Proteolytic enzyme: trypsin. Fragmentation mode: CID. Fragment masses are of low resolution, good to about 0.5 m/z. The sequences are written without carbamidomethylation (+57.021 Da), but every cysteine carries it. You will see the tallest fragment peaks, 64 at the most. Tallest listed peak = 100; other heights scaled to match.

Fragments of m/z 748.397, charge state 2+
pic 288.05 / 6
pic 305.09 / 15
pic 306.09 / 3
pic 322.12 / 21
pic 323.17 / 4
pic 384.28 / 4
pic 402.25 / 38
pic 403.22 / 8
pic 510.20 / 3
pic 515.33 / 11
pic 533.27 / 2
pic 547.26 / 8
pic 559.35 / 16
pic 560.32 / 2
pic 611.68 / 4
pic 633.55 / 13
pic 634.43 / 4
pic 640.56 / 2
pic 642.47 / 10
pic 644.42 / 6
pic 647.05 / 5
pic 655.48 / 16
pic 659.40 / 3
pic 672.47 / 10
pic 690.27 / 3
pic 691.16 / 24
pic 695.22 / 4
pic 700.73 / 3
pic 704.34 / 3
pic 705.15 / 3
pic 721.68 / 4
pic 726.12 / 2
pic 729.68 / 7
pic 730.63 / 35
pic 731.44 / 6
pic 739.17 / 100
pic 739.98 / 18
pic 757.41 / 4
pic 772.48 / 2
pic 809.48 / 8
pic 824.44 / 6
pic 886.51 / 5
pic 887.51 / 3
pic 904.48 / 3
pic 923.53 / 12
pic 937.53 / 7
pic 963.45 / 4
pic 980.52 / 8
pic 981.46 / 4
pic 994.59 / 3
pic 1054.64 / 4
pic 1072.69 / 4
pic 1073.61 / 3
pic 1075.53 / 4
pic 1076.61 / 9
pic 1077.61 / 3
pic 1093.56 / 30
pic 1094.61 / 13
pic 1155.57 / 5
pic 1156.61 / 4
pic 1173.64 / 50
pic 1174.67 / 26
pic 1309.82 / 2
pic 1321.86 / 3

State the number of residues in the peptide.
Residue count: 14.

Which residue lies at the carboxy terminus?
R (arginine).

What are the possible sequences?
#1 SVSEGLNHIGVVER, 0.98

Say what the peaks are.
559.35 → y5
672.47 → y6 +I
809.48 → y7 +H
923.53 → y8 +N
1309.82 → y12
824.44 → b8
937.53 → b9 +I
994.59 → b10 +G
659.40 → a7
403.22 → b4 or y3
655.48 → y12^2 or y6-NH3
1076.61 → y10-NH3 or b11-NH3
1093.56 → y10 or b11
739.17 → prec-H2O^2
560.32 → y5 isotope

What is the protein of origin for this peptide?
IMPACT family member YvyE (yvyE, P32437), residues 119 to 132.